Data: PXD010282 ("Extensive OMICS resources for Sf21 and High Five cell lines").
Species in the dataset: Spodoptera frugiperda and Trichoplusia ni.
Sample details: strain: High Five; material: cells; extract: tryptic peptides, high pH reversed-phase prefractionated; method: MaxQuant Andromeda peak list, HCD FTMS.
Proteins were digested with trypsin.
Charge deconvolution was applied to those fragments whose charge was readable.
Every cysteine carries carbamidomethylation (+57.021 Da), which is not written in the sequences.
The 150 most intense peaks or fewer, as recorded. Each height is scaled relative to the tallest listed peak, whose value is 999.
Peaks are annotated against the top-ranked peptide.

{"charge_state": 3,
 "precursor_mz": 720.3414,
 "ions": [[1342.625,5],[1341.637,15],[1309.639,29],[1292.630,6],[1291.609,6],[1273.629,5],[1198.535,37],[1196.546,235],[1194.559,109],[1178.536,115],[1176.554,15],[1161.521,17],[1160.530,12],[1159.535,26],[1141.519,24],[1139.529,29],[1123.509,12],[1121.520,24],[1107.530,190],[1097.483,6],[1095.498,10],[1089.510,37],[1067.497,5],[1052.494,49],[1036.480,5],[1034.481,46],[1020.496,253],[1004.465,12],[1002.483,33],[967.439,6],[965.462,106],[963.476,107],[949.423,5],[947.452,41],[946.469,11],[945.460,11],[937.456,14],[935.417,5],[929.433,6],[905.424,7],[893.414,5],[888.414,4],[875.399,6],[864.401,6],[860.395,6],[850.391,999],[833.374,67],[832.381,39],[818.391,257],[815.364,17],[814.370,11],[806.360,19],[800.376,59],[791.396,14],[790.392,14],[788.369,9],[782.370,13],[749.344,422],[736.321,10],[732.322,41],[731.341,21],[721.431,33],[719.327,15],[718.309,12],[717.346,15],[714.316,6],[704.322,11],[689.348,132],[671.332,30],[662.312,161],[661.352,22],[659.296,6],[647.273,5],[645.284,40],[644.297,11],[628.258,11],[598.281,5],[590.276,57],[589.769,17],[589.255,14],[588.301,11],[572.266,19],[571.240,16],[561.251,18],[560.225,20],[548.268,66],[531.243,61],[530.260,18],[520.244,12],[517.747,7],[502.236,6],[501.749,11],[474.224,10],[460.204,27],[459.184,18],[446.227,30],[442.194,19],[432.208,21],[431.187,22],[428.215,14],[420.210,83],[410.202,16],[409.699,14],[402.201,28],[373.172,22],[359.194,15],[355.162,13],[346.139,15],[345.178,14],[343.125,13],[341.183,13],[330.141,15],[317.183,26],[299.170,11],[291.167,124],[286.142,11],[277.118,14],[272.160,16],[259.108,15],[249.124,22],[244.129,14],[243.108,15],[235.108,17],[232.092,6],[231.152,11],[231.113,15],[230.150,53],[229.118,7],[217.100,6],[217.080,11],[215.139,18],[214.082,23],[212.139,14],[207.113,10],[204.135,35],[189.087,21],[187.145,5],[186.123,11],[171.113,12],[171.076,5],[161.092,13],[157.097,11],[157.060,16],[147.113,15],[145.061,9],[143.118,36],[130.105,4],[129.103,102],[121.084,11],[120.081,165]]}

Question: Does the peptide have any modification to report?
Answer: No modification to report.

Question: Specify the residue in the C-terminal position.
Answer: K, that is, lysine.

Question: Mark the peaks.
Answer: y1 +K at 147.113; y2 +G at 204.135; y3 +S at 291.167; y4 +E at 420.210; y5 +Q at 548.268; y6 +N at 662.312; y7 +S at 749.344; y8 +T at 850.391; y9 +I at 963.476; y10 +G at 1020.496; y11 +S at 1107.530; y12 +S at 1194.559; y13 +F at 1341.637; b2 +TK at 230.150; b3 +S at 317.183; b4 +E at 446.227; b6 +SG at 590.276; b7 +V at 689.348; b7 2+ at 345.178; b8 +E at 818.391; b8 2+ at 409.699; b9 +F at 965.462; b10 +S at 1052.494; b11 +S at 1139.529; b12 +G at 1196.546; b13 +I at 1309.639; y1-H2O at 129.103; y2-H2O at 186.123; y4-H2O at 402.201; y5-H2O at 530.260; y5-NH3 at 531.243; y6-H2O at 644.297; y6-NH3 at 645.284; y7-NH3 at 732.322; y8-H2O at 832.381; y9-H2O at 945.460; y10-H2O at 1002.483; y10-H2O 2+ at 501.749; y10-NH3 2+ at 502.236; y11-H2O at 1089.510; y12-H2O at 1176.554; b2-H2O at 212.139; b3-H2O at 299.170; b4-H2O at 428.215; b6-H2O at 572.266; b7-H2O at 671.332; b8-H2O at 800.376; b9-H2O at 947.452; b9-H2O 2+ at 474.224; b10-H2O at 1034.481; b10-H2O 2+ at 517.747; b11-H2O at 1121.520; b12-H2O at 1178.536; b12-H2O 2+ at 589.769; b13-H2O at 1291.609; a7 at 661.352; a8 at 790.392; GI-CO internal at 143.118; SG internal at 145.061; GV internal at 157.097; TS-CO internal at 161.092; TS-H2O internal at 171.076; GI internal at 171.113; IT-CO internal at 187.145; TS internal at 189.087; FS-CO internal at 207.113; SSG-H2O internal at 214.082; IT internal at 215.139; SE internal at 217.080; VE internal at 229.118; SSG internal at 232.092; FS internal at 235.108; NQ internal at 243.108; SGV internal at 244.129; EF-CO internal at 249.124; EF-H2O internal at 259.108; GIT internal at 272.160; EF internal at 277.118; GVE internal at 286.142; SNQ internal at 330.141; SGIT internal at 359.194; ESGV internal at 373.172; TSNQ internal at 431.187; KSES internal at 432.208; SNQE internal at 459.184; imm. F at 120.081; imm. F isotope at 121.084; y1-H2O isotope at 130.105; b2 isotope at 231.152; a8 isotope at 791.396; y9-H2O isotope at 946.469

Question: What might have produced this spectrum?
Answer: TKSESGVEFSSGITSNQESGK, 99%

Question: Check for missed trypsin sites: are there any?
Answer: 1, namely after K2.

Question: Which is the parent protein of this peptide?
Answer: Voltage-dependent anion-selective channel-like isoform X1 (LOC113507651, A0A7E5WZN8, Trichoplusia ni), residues 119 to 139.

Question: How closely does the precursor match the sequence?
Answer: Since the calculated m/z is 720.3415, the error works out to -0.1 ppm.

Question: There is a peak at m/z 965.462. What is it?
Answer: Identity of m/z 965.462: b9 - the first 9 residues (TKSESGVEF), charge 1+.